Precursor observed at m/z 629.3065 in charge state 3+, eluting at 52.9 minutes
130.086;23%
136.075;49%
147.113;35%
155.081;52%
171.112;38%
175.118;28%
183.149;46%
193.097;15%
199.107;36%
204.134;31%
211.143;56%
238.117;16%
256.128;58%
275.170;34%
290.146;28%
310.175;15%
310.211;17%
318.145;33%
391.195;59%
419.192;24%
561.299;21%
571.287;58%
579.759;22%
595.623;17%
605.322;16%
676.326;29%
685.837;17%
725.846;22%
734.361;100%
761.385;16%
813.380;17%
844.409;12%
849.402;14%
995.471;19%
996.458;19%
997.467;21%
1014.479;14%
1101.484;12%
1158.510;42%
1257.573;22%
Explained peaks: 734.361: y(15)++, 391.195: a(4), 256.128: b(3), 211.143: internal PL, 155.081: internal PG, 136.075: imm. Y, 183.149: internal PL-CO, 1158.510: y(12), 171.112: a(2), 199.107: b(2), 147.113: y(1), 275.170: y(3), 318.145: internal PGY, 204.134: y(2), 676.326: y(7), 419.192: b(4), 130.086: y(1)-NH3, 579.759: y(12)++, 725.846: y(15)-NH3++, 1257.573: y(13), 997.467: y(10)-H2O isotope, 561.299: y(6), 996.458: y(10)-H2O, 310.211: internal PLV, 813.380: y(8), 595.623: y(18)+++, 685.837: y(14)++, 238.117: b(3)-H2O, 844.409: y(17)++, 1101.484: y(11)
Suggested sequence: TPGYPLVGSSNHDSAQAGK
Posterior probability: 99%
Close rivals: n/a
Modified residues: none | Calculated mass: 1884.8966 Da | Error: +0.6 ppm | Intensity explained: 81% | Cleavages seen: 14 of 18 | Species: Mus musculus | Precursor neutral mass: 1884.898 Da

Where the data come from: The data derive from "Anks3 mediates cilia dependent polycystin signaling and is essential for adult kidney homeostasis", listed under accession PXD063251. The material is from Mus musculus. Experimental condition: strain: Pkd1 flox/flox; Pax8rtTA; TetOCre; material: primary kidney cell culture; extract: anti-Anks3 immunoprecipitate, 75 kDa gel band. Proteolysis was carried out with trypsin. Data were collected on Q Exactive Plus.